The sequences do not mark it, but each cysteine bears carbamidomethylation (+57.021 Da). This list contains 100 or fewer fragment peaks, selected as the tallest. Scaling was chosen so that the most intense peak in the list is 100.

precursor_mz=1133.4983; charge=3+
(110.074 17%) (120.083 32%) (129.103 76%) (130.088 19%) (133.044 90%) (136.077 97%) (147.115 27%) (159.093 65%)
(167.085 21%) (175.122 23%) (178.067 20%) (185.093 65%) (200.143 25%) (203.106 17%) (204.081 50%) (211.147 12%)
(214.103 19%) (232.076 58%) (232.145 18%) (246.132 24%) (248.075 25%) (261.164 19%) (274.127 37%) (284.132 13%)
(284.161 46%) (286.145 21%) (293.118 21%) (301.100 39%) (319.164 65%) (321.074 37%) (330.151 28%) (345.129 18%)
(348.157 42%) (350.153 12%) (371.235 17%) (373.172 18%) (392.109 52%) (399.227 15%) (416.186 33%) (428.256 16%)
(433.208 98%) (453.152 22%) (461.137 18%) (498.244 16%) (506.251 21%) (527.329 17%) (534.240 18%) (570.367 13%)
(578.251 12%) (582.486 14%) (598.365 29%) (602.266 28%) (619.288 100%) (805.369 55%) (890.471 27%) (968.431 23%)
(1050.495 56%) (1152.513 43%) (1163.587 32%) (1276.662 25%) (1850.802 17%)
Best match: AKLDGLYECILCACCATSCPSYWWNGDK
Confidence: 0.99
Lower-ranked matches: none
Modified residues: only the fixed ones
Calculated mass: 3397.4334 Da
Backbone bonds with an ion: 14 of 27
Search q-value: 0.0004
Protein match: succinate dehydrogenase (CLF_109908, G7YJX9)
Measured neutral mass: 3397.473 Da
Ions assigned:
129.103,y1-H2O
130.088,y1-NH3
133.044,imm. C(cam)
136.077,imm. Y
147.115,y1
159.093,imm. W
167.085,int. PS-H2O
185.093,int. PS
200.143,b2
204.081,int. CA-CO
232.076,int. CA
319.164,y3
321.074,int. CC
345.129,int. SCP
348.157,int. PSY
350.153,int. YW
373.172,int. WW
392.109,int. CAC
399.227,int. LDGL
416.186,y4-NH3
428.256,b4
433.208,y4
534.240,int. PSYW
570.367,a6
598.365,b6
602.266,y5-NH3
619.288,y5
805.369,y6
890.471,b8
968.431,y7
1050.495,b9
1152.513,y9
1163.587,b10
1276.662,b11

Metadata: Organisms in this study: Rattus norvegicus and Clonorchis sinensis. Recorded for this sample: time: adult stage. Proteins were subjected to digestion with trypsin. Spectra were acquired on LTQ Orbitrap Elite.